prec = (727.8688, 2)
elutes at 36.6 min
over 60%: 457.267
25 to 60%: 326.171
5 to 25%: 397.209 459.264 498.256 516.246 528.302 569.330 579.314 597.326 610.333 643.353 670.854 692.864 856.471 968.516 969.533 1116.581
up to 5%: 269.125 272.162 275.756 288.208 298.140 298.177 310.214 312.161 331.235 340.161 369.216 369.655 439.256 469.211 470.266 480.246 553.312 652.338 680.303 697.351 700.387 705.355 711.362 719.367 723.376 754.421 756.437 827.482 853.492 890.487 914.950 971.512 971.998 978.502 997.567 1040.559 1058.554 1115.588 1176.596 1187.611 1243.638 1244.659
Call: NPGAFDVEFFLAK - 90%
Formula: C70H99N15O19; Calculated mass: 1453.7242 Da; Explained intensity: 12%; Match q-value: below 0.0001; Organism: Myxococcus xanthus; Neutral mass: 1453.723 Da
Ions assigned: 269.125 = b3, 331.235 = y3, 340.161 = b4, 469.211 = b5-H2O, 670.854 = y12++, 719.367 = prec-NH3++, 754.421 = y6, 853.492 = y7, 968.516 = y8, 1115.588 = y9, 1243.638 = y11

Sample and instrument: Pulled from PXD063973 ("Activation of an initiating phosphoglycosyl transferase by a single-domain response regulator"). The sample is from Myxococcus xanthus DK 1622. Recorded for this sample: strain: DK1622 background; material: cells. Cleaved with trypsin. The instrument in this experiment was Orbitrap Exploris 480; ions were fragmented by HCD.